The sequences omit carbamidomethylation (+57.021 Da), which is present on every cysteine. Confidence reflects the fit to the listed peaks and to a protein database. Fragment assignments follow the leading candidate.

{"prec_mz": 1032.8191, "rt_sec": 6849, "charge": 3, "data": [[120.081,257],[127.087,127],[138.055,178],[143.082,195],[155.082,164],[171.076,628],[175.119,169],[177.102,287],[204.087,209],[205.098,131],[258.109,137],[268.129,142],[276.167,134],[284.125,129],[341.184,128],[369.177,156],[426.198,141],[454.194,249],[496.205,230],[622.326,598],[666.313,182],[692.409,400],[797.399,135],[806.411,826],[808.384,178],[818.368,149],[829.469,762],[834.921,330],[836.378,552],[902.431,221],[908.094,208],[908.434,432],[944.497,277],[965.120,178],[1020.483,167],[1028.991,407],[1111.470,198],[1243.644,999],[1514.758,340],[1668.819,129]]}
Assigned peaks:
1243.644 → y11
806.411 → y15++
829.469 → y7
171.076 → internal P[Oxidation]G
622.326 → y11++
1028.991 → y20++
692.409 → y6
1514.758 → y14
834.921 → y16++
177.102 → a2
944.497 → y8
120.081 → imm(F)
454.194 → internal P[Oxidation]GP[Oxidation]P[Oxidation]G
496.205 → internal P[Oxidation]P[Oxidation]GPD
143.082 → internal P[Oxidation]G-CO
175.119 → y1
1020.483 → y20-NH3++
155.082 → internal GP
369.177 → internal PP[Oxidation]GT
268.129 → internal P[Oxidation]GP
258.109 → internal P[Oxidation]GS
797.399 → y15-H2O++
276.167 → y2
205.098 → b2
284.125 → internal P[Oxidation]GP[Oxidation]
341.184 → internal GLP[Oxidation]G
127.087 → internal GP-CO
Best hit: GFP[Oxidation]GP[Oxidation]P[Oxidation]GPDGLP[Oxidation]GSMGPP[Oxidation]GTP[Oxidation]SVDHGFLVTR (confidence 0.30)
Precursor neutral mass: 3095.435 Da

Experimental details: The sample is from Homo sapiens. Recorded for this sample: material: brain microvessels; extract: tryptic peptides (FASP). Digestion of the proteins employed trypsin. Fragmentation by HCD; spectra measured on Q Exactive HF.